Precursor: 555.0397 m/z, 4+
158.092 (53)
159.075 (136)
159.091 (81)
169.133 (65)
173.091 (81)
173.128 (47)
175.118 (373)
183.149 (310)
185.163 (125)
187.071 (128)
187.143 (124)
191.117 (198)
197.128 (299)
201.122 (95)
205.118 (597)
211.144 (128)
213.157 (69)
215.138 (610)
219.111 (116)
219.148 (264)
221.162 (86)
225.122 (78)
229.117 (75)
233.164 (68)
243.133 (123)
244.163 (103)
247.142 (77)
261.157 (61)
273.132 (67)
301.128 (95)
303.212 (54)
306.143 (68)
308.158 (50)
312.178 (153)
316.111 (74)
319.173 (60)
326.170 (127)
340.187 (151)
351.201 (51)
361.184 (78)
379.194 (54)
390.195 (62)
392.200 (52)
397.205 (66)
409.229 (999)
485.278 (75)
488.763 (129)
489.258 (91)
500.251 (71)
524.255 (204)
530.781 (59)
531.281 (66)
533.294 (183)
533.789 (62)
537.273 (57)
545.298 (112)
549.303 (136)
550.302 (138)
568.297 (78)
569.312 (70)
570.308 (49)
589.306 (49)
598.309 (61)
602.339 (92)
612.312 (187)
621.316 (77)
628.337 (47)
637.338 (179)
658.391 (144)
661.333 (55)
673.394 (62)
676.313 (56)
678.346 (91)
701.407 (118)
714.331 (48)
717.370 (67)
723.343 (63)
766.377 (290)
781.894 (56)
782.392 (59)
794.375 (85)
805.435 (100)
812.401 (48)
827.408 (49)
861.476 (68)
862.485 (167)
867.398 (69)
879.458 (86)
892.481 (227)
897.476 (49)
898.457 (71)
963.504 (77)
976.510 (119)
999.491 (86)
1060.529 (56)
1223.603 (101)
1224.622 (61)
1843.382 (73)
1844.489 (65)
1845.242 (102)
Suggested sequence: ELTALLHHYYPIEIDPHR
Assignment confidence: 0.99
Alternative assignments: none
Modifications: none
Molecular formula: C103H153N27O28
Calculated mass: 2216.1378 Da
Precursor mass error: -3.7 ppm
Matched intensity: 51%
Backbone bonds with an ion: 9 of 17
Source protein: 7-methylguanosine phosphate-specific 5'-nucleotidase (NT5C3B, Q969T7)
Position in protein: 76-93
Protein's organism: Homo sapiens
Stretches of unproven order: E1-L2, T3-Y10
Fragment matches: {"158.092": "y1-NH3", "173.091": "int(TA)", "175.118": "y1", "183.149": "int(PI-CO)", "201.122": "int(ID-CO)", "205.118": "y3^2", "211.144": "int(PI)", "215.138": "a2", "225.122": "b2-H2O", "229.117": "int(ID)", "243.133": "b2", "273.132": "int(HY-CO)", "301.128": "int(HY)", "312.178": "y2", "319.173": "y5^2", "326.170": "b3-H2O", "340.187": "int(PIE)", "392.200": "y3-NH3", "397.205": "b4-H2O", "409.229": "y3", "488.763": "y8^2", "524.255": "y4", "530.781": "b9-H2O^2", "531.281": "b9-H2O^2+i", "568.297": "int(PIEID)", "612.312": "b10-H2O^2", "621.316": "b10^2", "637.338": "y5", "717.370": "b12-H2O^2", "766.377": "y6", "781.894": "b13-H2O^2", "782.392": "b13-H2O^2+i", "879.458": "y7", "976.510": "y8", "1223.603": "b10-H2O"}

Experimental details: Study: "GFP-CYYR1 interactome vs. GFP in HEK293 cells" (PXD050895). Species sampled: Homo sapiens. Sample conditions: strain: HEK293; material: cell lysate; extract: GFP-Trap affinity pull-down. The digest was prepared with trypsin. Data were collected with HCD fragmentation on Q Exactive HF-X.